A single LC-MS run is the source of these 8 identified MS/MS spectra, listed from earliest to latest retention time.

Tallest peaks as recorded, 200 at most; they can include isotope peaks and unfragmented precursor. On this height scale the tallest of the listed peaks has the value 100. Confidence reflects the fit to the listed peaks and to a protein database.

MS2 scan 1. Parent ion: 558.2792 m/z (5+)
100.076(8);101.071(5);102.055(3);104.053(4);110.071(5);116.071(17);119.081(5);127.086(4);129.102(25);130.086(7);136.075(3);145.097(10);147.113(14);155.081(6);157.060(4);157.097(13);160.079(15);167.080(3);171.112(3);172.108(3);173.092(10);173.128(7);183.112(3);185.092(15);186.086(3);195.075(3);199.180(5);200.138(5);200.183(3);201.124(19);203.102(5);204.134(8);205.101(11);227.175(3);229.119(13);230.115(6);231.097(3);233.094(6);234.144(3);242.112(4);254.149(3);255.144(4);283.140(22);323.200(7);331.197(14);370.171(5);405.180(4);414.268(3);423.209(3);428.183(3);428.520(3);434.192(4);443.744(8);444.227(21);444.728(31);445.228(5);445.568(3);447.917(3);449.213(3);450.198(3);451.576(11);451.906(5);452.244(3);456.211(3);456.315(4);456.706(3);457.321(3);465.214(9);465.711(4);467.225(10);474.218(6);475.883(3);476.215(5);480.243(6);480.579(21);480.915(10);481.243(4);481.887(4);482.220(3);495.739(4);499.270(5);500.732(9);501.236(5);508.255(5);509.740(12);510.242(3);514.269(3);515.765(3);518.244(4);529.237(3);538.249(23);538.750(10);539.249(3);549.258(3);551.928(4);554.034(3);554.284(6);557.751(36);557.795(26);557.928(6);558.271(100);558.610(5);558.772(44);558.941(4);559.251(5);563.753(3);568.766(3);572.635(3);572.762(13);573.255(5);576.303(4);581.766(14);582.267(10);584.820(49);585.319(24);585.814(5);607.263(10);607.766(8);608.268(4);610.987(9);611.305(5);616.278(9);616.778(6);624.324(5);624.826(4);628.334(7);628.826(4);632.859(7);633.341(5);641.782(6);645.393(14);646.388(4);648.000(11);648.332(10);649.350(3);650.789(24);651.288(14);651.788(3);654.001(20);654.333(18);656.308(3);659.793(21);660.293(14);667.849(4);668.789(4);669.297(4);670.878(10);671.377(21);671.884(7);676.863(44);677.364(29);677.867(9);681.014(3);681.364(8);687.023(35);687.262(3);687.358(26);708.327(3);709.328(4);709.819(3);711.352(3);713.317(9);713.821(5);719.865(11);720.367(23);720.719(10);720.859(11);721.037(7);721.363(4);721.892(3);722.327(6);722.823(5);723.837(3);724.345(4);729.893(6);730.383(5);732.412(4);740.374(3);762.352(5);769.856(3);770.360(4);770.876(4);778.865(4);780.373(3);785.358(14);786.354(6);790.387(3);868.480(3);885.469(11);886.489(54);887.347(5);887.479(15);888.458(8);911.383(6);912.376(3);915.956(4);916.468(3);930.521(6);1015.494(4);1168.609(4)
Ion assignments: 147.113 y1, 645.393 y6, 323.200 y6++, 886.489 y9, 584.820 y12++, 628.334 y13++, 676.863 y14++, 451.576 y14+++, 518.244 b5, 474.218 b10++, 509.740 b11++, 538.249 b12++, 581.766 b13++, 668.789 b15++, 129.102 y1-H2O, 130.086 y1-NH3, 868.480 y9-H2O, 499.270 y10-NH3++, 576.303 y12-NH3++, 667.849 y14-H2O++, 465.214 b10-H2O++, 500.732 b11-H2O++, 572.762 b13-H2O++, 616.278 b14-H2O++, 659.793 b15-H2O++, 709.328 b16-H2O++, 242.112 SGP internal, 283.140 PGQ internal, 370.171 SPGQ internal, 467.225 PSPGQ internal, 101.071 Q immonium, 110.071 H immonium, 451.906 y14+++ iso1, 452.244 y14+++ iso2, 501.236 b11-H2O++ iso1, 510.242 b11++ iso1, 538.750 b12++ iso1, 539.249 b12++ iso2, 582.267 b13++ iso1, 585.319 y12++ iso1, 616.778 b14-H2O++ iso1, 660.293 b15-H2O++ iso1, 669.297 b15++ iso1, 677.364 y14++ iso1, 677.867 y14++ iso2
Match: GSHVHSGPTSAGSSSVPSPGQPGSPSVSKK
Probability: 0.90
Mass error: +0.5 ppm; Explained intensity: 31%; Observed mass: 2786.360 Da; Residues whose order the peaks leave open: G1-H5, S6-S10, P19-Q21, P22-S24, P25-K29

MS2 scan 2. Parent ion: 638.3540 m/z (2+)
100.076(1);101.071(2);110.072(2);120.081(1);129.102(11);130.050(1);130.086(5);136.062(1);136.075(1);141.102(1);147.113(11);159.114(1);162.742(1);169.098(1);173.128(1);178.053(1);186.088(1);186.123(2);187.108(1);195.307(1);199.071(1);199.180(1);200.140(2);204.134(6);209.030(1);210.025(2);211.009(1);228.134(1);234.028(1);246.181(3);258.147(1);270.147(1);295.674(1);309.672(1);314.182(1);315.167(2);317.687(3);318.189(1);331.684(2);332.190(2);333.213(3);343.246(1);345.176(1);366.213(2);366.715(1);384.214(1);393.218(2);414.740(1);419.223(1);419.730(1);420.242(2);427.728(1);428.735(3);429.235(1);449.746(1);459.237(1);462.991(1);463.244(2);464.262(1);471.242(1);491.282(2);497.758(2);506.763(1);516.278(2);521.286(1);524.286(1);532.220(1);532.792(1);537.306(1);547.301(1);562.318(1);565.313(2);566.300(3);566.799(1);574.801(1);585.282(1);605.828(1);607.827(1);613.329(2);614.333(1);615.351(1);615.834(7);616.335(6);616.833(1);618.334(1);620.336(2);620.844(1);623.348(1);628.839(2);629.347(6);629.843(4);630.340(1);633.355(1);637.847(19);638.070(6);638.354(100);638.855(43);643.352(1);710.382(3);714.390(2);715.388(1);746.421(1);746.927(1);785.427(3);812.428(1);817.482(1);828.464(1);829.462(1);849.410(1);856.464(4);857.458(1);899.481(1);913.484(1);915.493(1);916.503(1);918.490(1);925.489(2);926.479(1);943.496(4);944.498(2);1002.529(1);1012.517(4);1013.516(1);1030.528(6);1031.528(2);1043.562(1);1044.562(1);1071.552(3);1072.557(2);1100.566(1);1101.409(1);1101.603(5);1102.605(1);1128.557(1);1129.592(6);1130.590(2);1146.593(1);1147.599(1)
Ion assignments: 147.113 y1, 246.181 y2, 333.213 y3, 420.242 y4, 491.282 y5, 562.318 y6, 633.355 y7, 817.482 y9, 643.352 b7, 714.390 b8, 785.427 b9, 393.218 b9++, 856.464 b10, 428.735 b10++, 943.496 b11, 1030.528 b12, 1129.592 b13, 129.102 y1-H2O, 130.086 y1-NH3, 615.351 y7-H2O, 384.214 b9-H2O++, 419.730 b10-H2O++, 925.489 b11-H2O, 463.244 b11-H2O++, 1012.517 b12-H2O, 506.763 b12-H2O++, 828.464 a10, 1002.529 a12, 1101.603 a13, 629.347 precursor-H2O++, 638.354 precursor++, 159.114 SV-CO internal, 169.098 SV-H2O internal, 187.108 SV internal, 345.176 ASSV internal, 429.235 b10++ iso1, 629.843 precursor-H2O++ iso1, 630.340 precursor-H2O++ iso2, 638.855 precursor++ iso1, 715.388 b8 iso1, 829.462 a10 iso1, 944.498 b11 iso1, 1013.516 b12-H2O iso1, 1031.528 b12 iso1, 1102.605 a13 iso1, 1130.590 b13 iso1
Match: GGTSRALAAASSVK
Probability: 0.99
Mass error: -0.6 ppm; Explained intensity: 65%; Observed mass: 1274.693 Da; Residues whose order the peaks leave open: G1-R5, A6-L7

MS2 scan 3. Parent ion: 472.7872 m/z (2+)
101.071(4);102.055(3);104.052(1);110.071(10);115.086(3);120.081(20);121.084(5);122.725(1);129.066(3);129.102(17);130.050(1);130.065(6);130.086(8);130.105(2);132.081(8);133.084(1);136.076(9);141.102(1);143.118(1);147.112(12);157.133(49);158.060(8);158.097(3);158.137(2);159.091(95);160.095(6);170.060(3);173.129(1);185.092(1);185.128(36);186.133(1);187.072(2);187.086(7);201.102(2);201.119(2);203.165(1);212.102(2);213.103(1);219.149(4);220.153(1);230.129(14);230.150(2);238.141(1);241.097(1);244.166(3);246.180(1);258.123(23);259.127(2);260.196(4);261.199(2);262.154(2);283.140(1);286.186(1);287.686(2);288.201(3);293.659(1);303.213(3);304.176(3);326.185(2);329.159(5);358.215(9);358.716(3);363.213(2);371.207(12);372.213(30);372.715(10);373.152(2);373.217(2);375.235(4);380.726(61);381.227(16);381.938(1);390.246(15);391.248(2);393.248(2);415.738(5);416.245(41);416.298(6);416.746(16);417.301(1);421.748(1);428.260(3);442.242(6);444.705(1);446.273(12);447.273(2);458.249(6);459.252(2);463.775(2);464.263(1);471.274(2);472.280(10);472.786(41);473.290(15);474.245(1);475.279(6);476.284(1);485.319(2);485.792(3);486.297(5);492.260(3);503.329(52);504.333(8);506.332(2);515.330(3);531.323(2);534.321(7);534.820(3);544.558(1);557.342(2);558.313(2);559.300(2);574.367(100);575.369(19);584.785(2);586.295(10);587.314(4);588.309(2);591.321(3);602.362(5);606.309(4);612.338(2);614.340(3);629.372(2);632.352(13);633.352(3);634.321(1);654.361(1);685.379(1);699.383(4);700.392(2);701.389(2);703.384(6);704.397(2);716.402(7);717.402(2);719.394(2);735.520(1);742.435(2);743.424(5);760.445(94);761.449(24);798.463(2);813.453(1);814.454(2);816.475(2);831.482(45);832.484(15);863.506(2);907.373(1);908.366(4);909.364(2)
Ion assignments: 147.112 y1, 303.213 y2, 390.246 y3, 503.329 y4, 574.367 y5, 287.686 y5++, 760.445 y6, 380.726 y6++, 831.482 y7, 416.245 y7++, 185.128 b2, 371.207 b3, 442.242 b4, 798.463 b7, 129.102 y1-H2O, 130.086 y1-NH3, 286.186 y2-NH3, 485.319 y4-H2O, 486.297 y4-NH3, 557.342 y5-NH3, 742.435 y6-H2O, 743.424 y6-NH3, 372.213 y6-NH3++, 814.454 y7-NH3, 157.133 a2, 472.786 precursor++, 230.129 AW-CO internal, 258.123 AW internal, 329.159 AWA internal, 428.260 ALSR internal, 159.091 W immonium, 158.137 a2 iso1, 160.095 W immonium iso1, 186.133 b2 iso1, 259.127 AW internal iso1, 372.715 y6-NH3++ iso1, 373.217 y6-NH3++ iso2, 381.227 y6++ iso1, 391.248 y3 iso1, 416.746 y7++ iso1, 473.290 precursor++ iso1, 504.333 y4 iso1, 575.369 y5 iso1, 761.449 y6 iso1, 832.484 y7 iso1
Match: IAWALSRK
Probability: 0.99
Mass error: -0.5 ppm; Explained intensity: 72%; Observed mass: 943.560 Da; Residues whose order the peaks leave open: none

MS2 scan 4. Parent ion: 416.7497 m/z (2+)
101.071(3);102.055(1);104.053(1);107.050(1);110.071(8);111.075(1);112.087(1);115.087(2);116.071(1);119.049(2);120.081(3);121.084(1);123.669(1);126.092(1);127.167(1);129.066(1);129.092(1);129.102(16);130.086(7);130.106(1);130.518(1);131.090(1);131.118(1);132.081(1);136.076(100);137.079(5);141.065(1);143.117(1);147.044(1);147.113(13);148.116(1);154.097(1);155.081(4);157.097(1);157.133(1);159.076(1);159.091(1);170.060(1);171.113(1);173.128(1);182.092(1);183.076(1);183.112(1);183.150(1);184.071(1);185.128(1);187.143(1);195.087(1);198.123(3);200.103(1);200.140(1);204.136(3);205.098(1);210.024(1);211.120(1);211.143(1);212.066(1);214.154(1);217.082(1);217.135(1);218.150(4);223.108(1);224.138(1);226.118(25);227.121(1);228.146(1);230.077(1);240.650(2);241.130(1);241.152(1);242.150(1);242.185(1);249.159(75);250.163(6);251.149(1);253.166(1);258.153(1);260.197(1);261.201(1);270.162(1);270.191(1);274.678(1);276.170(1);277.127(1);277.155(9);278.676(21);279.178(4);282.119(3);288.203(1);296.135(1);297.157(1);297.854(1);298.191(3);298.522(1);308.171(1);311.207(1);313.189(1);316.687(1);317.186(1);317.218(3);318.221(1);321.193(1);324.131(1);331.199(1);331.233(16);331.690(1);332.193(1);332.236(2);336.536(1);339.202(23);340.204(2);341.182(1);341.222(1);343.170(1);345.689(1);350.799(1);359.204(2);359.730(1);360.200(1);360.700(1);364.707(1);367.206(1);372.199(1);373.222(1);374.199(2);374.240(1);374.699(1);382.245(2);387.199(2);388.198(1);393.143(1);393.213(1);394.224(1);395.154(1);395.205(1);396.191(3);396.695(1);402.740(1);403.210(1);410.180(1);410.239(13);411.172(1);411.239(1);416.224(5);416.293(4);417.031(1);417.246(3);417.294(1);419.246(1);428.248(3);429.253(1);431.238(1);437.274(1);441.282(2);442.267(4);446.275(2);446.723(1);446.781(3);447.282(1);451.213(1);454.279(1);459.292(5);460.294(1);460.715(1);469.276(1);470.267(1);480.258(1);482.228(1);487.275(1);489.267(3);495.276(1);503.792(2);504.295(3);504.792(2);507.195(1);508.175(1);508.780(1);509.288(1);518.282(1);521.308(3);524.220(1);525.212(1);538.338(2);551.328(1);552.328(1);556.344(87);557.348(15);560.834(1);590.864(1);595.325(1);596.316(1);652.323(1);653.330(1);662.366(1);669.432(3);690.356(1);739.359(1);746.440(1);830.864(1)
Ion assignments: 147.113 y1, 218.150 y2, 331.233 y3, 459.292 y4, 556.344 y5, 278.676 y5++, 669.432 y6, 277.155 b2, 129.102 y1-H2O, 130.086 y1-NH3, 200.140 y2-H2O, 441.282 y4-H2O, 442.267 y4-NH3, 270.162 y5-NH3++, 249.159 a2, 157.133 LA-CO internal, 183.150 IP-CO internal, 185.128 LA internal, 198.123 PQ-CO internal, 211.143 IP internal, 214.154 QL-CO internal, 226.118 PQ internal, 242.150 QL internal, 313.189 QLA internal, 339.202 IPQ internal, 410.239 PQLA internal, 101.071 Q immonium, 136.076 Y immonium, 130.106 y1-H2O iso1, 131.090 y1-NH3 iso1, 137.079 Y immonium iso1, 148.116 y1 iso1, 227.121 PQ internal iso1, 250.163 a2 iso1, 279.178 y5++ iso1, 332.236 y3 iso1, 340.204 IPQ internal iso1, 411.239 PQLA internal iso1, 460.294 y4 iso1, 557.348 y5 iso1
Match: YIPQLAK
Probability: 0.85
Close rivals: YLPQLAK, 0.15
These differ only by I and L, which have the same mass.
Mass error: -0.7 ppm; Explained intensity: 73%; Observed mass: 831.485 Da; Residues whose order the peaks leave open: none

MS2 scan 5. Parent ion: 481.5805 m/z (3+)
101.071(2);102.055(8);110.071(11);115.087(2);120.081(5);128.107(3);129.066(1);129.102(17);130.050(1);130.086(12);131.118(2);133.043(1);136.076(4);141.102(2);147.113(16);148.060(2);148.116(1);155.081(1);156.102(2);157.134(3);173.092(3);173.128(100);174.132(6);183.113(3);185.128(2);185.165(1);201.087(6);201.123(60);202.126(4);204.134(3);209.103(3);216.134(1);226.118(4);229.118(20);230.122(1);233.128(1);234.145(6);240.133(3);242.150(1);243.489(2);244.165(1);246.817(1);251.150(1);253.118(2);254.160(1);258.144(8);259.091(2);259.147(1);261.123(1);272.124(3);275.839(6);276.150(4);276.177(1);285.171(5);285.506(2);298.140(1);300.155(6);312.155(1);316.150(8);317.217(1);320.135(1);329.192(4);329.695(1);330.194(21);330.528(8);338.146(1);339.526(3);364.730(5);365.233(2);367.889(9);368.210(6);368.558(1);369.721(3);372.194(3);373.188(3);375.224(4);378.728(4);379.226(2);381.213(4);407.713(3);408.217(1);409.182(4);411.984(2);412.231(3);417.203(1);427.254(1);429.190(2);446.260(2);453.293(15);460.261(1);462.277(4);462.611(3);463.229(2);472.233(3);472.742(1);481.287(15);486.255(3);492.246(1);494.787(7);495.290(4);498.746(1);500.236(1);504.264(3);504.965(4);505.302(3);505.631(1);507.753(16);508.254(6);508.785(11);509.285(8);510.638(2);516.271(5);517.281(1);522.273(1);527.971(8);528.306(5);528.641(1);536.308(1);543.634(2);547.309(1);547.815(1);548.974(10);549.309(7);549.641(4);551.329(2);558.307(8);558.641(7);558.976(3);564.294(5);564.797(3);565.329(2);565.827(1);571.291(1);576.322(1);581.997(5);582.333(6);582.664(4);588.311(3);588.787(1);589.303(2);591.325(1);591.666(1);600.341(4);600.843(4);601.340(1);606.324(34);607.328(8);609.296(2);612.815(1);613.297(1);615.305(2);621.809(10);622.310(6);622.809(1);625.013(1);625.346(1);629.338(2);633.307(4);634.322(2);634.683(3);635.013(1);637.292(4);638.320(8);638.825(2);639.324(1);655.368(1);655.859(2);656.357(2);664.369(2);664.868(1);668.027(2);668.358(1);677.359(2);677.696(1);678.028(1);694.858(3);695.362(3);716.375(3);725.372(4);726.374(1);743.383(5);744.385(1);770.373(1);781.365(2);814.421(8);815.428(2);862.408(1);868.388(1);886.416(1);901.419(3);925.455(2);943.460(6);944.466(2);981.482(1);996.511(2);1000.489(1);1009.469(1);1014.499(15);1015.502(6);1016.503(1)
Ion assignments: 147.113 y1, 234.145 y2, 381.213 y3, 606.324 y5, 743.383 y6, 372.194 y6++, 814.421 y7, 407.713 y7++, 943.460 y8, 472.233 y8++, 1014.499 y9, 507.753 y9++, 564.294 y10++, 621.809 y11++, 201.123 b2, 316.150 b3, 129.102 y1-H2O, 130.086 y1-NH3, 216.134 y2-H2O, 492.246 y4-NH3, 588.311 y5-H2O, 589.303 y5-NH3, 725.372 y6-H2O, 925.455 y8-H2O, 463.229 y8-H2O++, 498.746 y9-H2O++, 613.297 y11-NH3++, 183.113 b2-H2O, 298.140 b3-H2O, 173.128 a2, 157.134 IA-CO internal, 173.092 AE-CO internal, 185.128 IA internal, 201.087 AE internal, 209.103 AH internal, 226.118 PQ internal, 229.118 LD internal, 272.124 AEA internal, 300.155 DIA internal, 320.135 EAH-H2O internal, 338.146 EAH internal, 373.188 PQF internal, 409.182 AEAH internal, 101.071 Q immonium, 102.055 E immonium, 110.071 H immonium, 120.081 F immonium, 148.116 y1 iso1, 174.132 a2 iso1, 202.126 b2 iso1, 230.122 LD internal iso1, 408.217 y7++ iso1, 508.254 y9++ iso1, 564.797 y10++ iso1, 607.328 y5 iso1, 622.310 y11++ iso1, 622.809 y11++ iso2, 726.374 y6-H2O iso1, 744.385 y6 iso1, 815.428 y7 iso1, 944.466 y8 iso1, 1015.502 y9 iso1, 1016.503 y9 iso2
Match: SLDIAEAHPQFSK
Probability: 0.99
Mass error: -0.3 ppm; Explained intensity: 54%; Observed mass: 1441.720 Da; Residues whose order the peaks leave open: S1-L2, P9-Q10

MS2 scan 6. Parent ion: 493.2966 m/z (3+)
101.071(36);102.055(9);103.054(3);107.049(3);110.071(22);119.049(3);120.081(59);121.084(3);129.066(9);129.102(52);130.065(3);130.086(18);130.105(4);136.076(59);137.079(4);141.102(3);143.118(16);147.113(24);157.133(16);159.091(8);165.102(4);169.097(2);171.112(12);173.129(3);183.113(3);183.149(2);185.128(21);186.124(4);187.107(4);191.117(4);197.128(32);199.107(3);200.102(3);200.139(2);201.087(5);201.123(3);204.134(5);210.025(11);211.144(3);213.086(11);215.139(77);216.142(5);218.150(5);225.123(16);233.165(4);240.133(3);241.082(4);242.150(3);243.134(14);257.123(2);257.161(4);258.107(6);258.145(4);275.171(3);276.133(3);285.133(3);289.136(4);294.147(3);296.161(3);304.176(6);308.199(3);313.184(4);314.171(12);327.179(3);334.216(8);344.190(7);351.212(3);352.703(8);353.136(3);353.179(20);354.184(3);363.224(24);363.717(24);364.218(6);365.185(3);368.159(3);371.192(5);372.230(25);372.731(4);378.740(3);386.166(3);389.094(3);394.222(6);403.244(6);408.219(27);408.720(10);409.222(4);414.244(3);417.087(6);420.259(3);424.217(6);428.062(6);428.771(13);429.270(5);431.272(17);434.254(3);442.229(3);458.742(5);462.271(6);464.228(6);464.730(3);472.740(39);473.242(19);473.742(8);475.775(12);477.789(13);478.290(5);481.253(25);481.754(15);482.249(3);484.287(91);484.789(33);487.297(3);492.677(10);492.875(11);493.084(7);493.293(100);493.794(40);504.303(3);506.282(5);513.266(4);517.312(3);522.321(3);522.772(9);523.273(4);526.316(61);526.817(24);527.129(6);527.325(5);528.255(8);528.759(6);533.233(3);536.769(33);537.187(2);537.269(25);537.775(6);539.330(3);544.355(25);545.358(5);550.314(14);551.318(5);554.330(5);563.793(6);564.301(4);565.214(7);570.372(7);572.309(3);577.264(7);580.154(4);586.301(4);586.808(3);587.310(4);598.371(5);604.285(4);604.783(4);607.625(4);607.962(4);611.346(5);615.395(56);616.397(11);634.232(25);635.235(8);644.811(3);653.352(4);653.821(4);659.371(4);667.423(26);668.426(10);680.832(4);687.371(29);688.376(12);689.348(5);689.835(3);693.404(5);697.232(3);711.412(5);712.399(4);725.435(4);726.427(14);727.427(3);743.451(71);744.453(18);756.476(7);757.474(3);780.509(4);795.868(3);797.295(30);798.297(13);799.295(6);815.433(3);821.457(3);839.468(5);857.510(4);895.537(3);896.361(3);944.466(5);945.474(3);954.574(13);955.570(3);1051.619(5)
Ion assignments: 147.113 y1, 218.150 y2, 756.476 y7, 378.740 y7++, 954.574 y9, 477.789 y9++, 1051.619 y10, 526.316 y10++, 185.128 b2, 314.171 b3, 129.102 y1-H2O, 130.086 y1-NH3, 200.139 y2-H2O, 201.123 y2-NH3, 187.107 y4-NH3++, 420.259 y8-H2O++, 517.312 y10-H2O++, 296.161 b3-H2O, 157.133 a2, 487.297 precursor-H2O+++, 493.293 precursor+++, 102.055 E immonium, 130.105 y1-H2O iso1, 478.290 y9++ iso1, 526.817 y10++ iso1, 757.474 y7 iso1, 955.570 y9 iso1
Match: LAELPPTPLRATAK
Probability: 0.90
Mass error: +1.1 ppm; Explained intensity: 19%; Observed mass: 1476.868 Da; Residues whose order the peaks leave open: L1-A2, P6-T7, P8-T12

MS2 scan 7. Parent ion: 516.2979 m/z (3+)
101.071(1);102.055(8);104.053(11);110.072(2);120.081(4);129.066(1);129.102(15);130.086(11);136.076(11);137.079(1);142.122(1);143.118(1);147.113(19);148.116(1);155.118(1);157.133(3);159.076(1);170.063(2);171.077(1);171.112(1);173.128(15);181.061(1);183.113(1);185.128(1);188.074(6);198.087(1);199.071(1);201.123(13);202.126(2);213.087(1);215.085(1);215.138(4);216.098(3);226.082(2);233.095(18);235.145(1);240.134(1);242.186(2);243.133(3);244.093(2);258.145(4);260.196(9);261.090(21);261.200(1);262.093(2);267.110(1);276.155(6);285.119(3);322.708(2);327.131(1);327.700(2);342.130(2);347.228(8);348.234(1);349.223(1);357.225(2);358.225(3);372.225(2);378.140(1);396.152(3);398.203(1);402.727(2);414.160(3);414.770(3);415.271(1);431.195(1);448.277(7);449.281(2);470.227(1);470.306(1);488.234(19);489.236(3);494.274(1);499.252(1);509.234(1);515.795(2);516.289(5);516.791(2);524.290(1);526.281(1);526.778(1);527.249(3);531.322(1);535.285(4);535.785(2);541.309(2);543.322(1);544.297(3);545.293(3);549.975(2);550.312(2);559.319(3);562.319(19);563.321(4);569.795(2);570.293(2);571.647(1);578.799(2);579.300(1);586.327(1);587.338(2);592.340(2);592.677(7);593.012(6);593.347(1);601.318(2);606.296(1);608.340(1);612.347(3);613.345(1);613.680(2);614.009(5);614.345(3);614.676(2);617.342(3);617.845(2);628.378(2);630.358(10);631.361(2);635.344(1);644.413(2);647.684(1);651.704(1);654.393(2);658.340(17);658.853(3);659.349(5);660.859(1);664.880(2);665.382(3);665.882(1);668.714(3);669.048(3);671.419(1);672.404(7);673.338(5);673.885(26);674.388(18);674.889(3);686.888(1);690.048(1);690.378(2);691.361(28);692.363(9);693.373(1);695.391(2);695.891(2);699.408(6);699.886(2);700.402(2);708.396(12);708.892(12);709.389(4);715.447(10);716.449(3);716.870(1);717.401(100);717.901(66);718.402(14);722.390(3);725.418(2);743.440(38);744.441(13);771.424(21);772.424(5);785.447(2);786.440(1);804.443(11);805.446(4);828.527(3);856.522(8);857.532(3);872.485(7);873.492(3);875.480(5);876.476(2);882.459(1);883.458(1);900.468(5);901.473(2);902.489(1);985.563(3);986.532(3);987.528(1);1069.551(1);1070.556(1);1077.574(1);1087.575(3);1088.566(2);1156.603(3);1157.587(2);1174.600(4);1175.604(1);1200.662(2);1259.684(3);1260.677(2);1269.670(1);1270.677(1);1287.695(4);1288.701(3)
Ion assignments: 147.113 y1, 260.196 y2, 347.228 y3, 448.277 y4, 562.319 y5, 691.361 y6, 804.443 y7, 402.727 y7++, 875.480 y8, 1077.574 y10, 617.342 y11++, 673.885 y12++, 717.401 y13++, 201.123 b2, 470.306 b4, 672.404 b6, 743.440 b7, 372.225 b7++, 856.522 b8, 985.563 b9, 1200.662 b11, 1287.695 b12, 129.102 y1-H2O, 130.086 y1-NH3, 242.186 y2-H2O, 545.293 y5-NH3, 786.440 y7-H2O, 608.340 y11-H2O++, 664.880 y12-H2O++, 708.396 y13-H2O++, 708.892 y13-NH3++, 183.113 b2-H2O, 654.393 b6-H2O, 327.700 b6-H2O++, 541.309 b10-H2O++, 1269.670 b12-H2O, 635.344 b12-H2O++, 173.128 a2, 715.447 a7, 828.527 a8, 157.133 AL-CO internal, 185.128 AL internal, 198.087 NT-H2O internal, 215.138 LE-CO internal, 216.098 NT internal, 226.082 EN-H2O internal, 243.133 LE internal, 244.093 EN internal, 357.225 SLR internal, 102.055 E immonium, 148.116 y1 iso1, 202.126 b2 iso1, 261.200 y2 iso1, 348.234 y3 iso1, 449.281 y4 iso1, 563.321 y5 iso1, 617.845 y11++ iso1, 665.382 y12-H2O++ iso1, 665.882 y12-H2O++ iso2, 674.388 y12++ iso1, 674.889 y12++ iso2, 692.363 y6 iso1, 709.389 y13-NH3++ iso1, 716.449 a7 iso1, 717.901 y13++ iso1, 718.402 y13++ iso2, 744.441 b7 iso1, 805.446 y7 iso1, 857.532 b8 iso1, 876.476 y8 iso1, 1270.677 b12-H2O iso1, 1288.701 b12 iso1
Match: ISLRTTALENTSIK
Probability: 0.99
Mass error: -0.5 ppm; Explained intensity: 60%; Observed mass: 1545.872 Da; Residues whose order the peaks leave open: none

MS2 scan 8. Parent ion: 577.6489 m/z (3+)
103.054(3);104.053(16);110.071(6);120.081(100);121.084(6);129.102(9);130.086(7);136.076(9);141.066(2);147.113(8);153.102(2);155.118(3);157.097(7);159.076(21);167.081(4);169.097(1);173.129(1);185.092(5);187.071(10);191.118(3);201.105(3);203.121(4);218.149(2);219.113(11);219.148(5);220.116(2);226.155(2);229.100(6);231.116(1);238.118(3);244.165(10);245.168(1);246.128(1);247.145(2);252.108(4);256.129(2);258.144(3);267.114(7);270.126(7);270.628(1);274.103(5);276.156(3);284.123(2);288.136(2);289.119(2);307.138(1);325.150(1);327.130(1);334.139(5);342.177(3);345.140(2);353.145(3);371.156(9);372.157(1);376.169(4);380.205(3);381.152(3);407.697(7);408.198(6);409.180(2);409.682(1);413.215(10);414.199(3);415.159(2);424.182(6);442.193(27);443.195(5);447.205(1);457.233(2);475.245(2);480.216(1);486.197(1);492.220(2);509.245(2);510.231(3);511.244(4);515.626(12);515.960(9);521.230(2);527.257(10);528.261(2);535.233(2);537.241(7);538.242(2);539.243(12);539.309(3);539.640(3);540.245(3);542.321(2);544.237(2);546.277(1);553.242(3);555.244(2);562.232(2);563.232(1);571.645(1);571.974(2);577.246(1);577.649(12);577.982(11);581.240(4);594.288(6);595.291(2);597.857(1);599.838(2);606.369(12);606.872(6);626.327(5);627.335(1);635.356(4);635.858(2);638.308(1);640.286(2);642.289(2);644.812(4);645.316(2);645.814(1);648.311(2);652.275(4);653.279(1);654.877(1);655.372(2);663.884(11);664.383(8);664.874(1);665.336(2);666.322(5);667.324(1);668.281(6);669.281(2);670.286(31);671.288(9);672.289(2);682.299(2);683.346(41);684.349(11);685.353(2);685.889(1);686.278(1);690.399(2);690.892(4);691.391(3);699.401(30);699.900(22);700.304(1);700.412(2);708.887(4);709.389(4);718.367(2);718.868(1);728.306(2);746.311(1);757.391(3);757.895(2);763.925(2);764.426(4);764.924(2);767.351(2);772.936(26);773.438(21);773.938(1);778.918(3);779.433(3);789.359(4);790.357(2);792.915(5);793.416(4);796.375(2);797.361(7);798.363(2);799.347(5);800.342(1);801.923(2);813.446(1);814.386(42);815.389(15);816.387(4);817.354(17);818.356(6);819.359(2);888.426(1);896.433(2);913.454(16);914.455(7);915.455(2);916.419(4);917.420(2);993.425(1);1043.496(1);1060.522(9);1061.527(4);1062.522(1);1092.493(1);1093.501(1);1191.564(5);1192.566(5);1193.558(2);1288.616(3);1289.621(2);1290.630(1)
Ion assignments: 147.113 y1, 218.149 y2, 606.369 y11++, 663.884 y12++, 699.401 y13++, 772.936 y14++, 515.626 y14+++, 187.071 b2, 334.139 b3, 665.336 b12++, 757.391 b14++, 792.915 b15++, 129.102 y1-H2O, 130.086 y1-NH3, 597.857 y11-NH3++, 654.877 y12-H2O++, 655.372 y12-NH3++, 690.399 y13-H2O++, 690.892 y13-NH3++, 763.925 y14-H2O++, 764.426 y14-NH3++, 159.076 a2, 571.645 precursor-H2O+++, 571.974 precursor-NH3+++, 577.649 precursor+++, 414.199 DAVQ internal, 120.081 F immonium, 121.084 F immonium iso1, 515.960 y14+++ iso1, 577.982 precursor+++ iso1, 606.872 y11++ iso1, 664.383 y12++ iso1, 691.391 y13-NH3++ iso1, 699.900 y13++ iso1, 757.895 b14++ iso1, 764.924 y14-NH3++ iso1, 773.438 y14++ iso1, 773.938 y14++ iso2, 793.416 b15++ iso1
Match: DAFADAVQRARQIAAK
Probability: 0.90
Mass error: +1.4 ppm; Explained intensity: 36%; Observed mass: 1729.925 Da; Residues whose order the peaks leave open: D1-A2, A6-Q12, I13-A14

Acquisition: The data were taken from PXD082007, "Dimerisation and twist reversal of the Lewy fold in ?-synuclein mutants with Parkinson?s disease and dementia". This one is from Homo sapiens. The sample: material: brain; extract: sarkosyl-insoluble fraction; clinical group: Parkinson's disease; method: label-free LC-MS/MS, Q Exactive Plus. Enzyme: trypsin. Acquired with HCD fragmentation.